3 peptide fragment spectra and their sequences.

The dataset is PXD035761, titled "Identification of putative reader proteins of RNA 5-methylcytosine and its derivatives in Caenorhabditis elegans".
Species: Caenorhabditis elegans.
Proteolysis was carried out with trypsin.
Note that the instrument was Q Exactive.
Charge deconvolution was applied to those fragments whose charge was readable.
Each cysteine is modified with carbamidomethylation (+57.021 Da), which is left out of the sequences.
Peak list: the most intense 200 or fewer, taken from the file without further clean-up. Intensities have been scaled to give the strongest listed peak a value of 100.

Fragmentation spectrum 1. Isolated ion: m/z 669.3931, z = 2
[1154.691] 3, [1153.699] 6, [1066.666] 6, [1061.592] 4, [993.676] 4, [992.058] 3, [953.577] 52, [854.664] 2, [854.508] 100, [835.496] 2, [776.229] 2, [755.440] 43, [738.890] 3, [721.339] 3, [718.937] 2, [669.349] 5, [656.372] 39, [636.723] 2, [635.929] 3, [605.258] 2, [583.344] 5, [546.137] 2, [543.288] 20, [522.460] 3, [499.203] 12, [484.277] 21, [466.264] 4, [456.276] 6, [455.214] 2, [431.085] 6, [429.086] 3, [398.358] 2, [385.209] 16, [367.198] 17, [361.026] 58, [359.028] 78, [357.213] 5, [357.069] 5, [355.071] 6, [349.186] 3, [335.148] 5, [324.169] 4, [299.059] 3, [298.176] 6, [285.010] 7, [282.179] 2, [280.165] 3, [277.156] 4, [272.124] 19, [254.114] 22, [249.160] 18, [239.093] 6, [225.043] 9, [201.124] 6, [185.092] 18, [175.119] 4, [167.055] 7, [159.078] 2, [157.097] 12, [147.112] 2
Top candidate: SPSLVVVISPSPR (99%)
Chemical formula: C60H104N16O18
Calculated mass: 1336.7715 Da
Precursor mass error: +0.1 ppm
Explained intensity: 59%
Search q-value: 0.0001
Measured neutral mass: 1336.772 Da
Order not shown by the fragments: S1-P2, S9-P12
Assigned peaks:
a2	157.097
y1	175.119
b2	185.092
internal SL	201.124
b3-H2O	254.114
b3	272.124
internal PSL-H2O	280.165
internal PSL	298.176
a4	357.213
b4-H2O	367.198
b4	385.209
b5-H2O	466.264
b5	484.277
y5	543.288
b6	583.344
y6	656.372
y7	755.440
y8	854.508
y9	953.577
y10	1066.666
y11	1153.699

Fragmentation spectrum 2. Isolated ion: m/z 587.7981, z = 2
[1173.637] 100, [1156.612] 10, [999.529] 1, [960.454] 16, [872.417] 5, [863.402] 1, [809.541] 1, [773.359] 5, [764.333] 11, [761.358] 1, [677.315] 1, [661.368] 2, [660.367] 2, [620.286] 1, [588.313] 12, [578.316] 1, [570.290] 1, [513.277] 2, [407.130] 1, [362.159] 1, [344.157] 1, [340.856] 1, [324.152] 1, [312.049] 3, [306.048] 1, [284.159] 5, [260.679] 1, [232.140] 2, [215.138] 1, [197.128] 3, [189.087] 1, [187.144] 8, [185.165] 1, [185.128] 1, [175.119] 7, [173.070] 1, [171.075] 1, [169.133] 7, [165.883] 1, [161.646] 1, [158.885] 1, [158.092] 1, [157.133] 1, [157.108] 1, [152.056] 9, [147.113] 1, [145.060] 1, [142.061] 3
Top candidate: TIPVSNEQMR (90%)
Chemical formula: C48H83N15O17S
Calculated mass: 1173.5812 Da
Precursor mass error: +0.4 ppm
Explained intensity: 23%
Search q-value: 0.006
Measured neutral mass: 1173.582 Da
Order not shown by the fragments: T1-I2, N6-M9
Assigned peaks:
y1-H2O	157.108
y1-NH3	158.092
y1	175.119
a2	187.144
b2-H2O	197.128
b2	215.138
internal PVS	284.159
y5	677.315
y6	764.333
y7	863.402
y8	960.454

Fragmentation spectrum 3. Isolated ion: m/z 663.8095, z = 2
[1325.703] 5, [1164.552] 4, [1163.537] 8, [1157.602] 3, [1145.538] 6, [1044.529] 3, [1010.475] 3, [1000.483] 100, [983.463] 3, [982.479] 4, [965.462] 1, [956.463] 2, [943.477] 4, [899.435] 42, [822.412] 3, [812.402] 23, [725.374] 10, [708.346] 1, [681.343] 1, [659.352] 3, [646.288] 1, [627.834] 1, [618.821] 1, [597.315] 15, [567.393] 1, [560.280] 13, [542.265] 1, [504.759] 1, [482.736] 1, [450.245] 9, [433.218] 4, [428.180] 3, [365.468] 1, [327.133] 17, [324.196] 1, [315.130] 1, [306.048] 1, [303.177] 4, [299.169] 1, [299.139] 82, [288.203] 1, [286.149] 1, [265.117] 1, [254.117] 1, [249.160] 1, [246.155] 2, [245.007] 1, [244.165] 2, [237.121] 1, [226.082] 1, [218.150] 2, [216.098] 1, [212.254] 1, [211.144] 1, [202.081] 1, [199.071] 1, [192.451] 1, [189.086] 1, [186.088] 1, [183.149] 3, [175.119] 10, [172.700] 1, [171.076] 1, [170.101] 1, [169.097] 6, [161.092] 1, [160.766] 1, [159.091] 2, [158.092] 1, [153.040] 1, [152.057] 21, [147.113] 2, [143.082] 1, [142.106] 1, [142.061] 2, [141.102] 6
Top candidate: YYTSSQFFQR (99%)
Chemical formula: C62H83N15O18
Calculated mass: 1325.6041 Da
Precursor mass error: +0.3 ppm
Explained intensity: 75%
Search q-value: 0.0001
Measured neutral mass: 1325.604 Da
Order not shown by the fragments: none
Assigned peaks:
y1-NH3	158.092
internal TS-CO	161.092
internal TS-H2O	171.076
y1	175.119
internal TS	189.086
internal SQ	216.098
internal YT-CO	237.121
internal YT	265.117
y2-NH3	286.149
a2	299.139
y2	303.177
b2	327.133
b3	428.180
y3-NH3	433.218
y3	450.245
y4	597.315
y5-NH3	708.346
y5	725.374
y6	812.402
y7	899.435
y8-H2O	982.479
y8-NH3	983.463
y8	1000.483
y9-H2O	1145.538
y9	1163.537